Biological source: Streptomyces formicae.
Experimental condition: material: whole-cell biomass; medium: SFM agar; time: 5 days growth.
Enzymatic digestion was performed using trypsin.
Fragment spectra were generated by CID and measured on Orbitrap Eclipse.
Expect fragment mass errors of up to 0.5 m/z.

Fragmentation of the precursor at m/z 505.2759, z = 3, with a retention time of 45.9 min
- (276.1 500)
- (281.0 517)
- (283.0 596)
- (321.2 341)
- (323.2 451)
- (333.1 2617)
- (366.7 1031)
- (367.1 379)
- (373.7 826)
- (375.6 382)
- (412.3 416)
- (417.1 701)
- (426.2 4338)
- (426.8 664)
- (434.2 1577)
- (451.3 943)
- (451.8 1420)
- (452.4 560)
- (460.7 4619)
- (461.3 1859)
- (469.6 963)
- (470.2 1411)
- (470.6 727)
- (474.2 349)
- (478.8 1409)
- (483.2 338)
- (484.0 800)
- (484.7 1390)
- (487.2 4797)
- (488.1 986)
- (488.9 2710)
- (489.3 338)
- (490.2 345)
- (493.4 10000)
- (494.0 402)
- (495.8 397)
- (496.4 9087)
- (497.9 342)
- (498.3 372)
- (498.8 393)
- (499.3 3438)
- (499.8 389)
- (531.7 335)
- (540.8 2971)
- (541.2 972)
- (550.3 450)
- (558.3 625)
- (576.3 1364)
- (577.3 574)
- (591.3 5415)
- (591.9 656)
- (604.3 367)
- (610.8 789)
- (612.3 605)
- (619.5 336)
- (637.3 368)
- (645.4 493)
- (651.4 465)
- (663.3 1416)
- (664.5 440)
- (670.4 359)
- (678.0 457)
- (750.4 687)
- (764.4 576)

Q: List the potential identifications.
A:
* [TMTpro]-SSASLTSAATGTR, probability 0.99

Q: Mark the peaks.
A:
  276.1 y2
  333.1 y3
  434.2 y4
  576.3 y6
  663.3 y7
  764.4 y8
  550.3 b3
  637.3 b4
  750.4 b5
  426.2 b6++
  470.2 b7++
  540.8 b9++
  591.3 b10++
  460.7 b7-H2O++
  496.4 b8-H2O++
  451.3 a2
  499.3 precursor-H2O+++
  577.3 y6 isotope
  664.5 y7 isotope

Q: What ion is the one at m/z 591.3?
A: m/z 591.3 is b10++: the first 10 residues (SSASLTSAAT), charge 2+.

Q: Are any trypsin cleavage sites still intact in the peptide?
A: There are none.